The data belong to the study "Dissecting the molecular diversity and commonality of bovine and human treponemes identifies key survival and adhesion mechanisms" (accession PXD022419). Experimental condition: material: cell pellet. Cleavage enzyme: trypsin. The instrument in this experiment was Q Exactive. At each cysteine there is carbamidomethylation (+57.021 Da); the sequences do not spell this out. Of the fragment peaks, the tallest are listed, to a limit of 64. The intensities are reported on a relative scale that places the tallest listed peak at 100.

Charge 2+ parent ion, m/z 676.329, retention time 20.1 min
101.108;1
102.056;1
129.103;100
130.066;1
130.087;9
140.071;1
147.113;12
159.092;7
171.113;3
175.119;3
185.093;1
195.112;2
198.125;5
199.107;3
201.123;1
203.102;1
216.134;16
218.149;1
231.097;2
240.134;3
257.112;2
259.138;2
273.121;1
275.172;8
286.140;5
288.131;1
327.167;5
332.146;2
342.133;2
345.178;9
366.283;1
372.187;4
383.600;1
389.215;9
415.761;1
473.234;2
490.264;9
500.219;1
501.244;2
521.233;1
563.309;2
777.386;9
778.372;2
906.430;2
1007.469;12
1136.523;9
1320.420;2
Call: SKETETWTNGAK (prob. 0.99)
Molecular formula: C57H90N16O22
Calculated mass: 1350.6416 Da
Share of listed intensity explained: 85%
Backbone bonds with an ion: 9 of 11
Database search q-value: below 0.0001
Observed mass: 1350.643 Da
Fragment assignments:
imm K: 101.108
imm E: 102.056
y1-H2O: 129.103
y1-NH3: 130.087
y1: 147.113
imm W: 159.092
b2-H2O: 198.125
b2-NH3: 199.107
y2-NH3: 201.123
int. ET-CO: 203.102
b2: 216.134
y2: 218.149
int. ET: 231.097
int. TNG: 273.121
y3: 275.172
b3-H2O: 327.167
int. TET: 332.146
b3: 345.178
y4-NH3: 372.187
y4: 389.215
y5-NH3: 473.234
y5: 490.264
y7: 777.386
y8: 906.430
y9: 1007.469
y10: 1136.523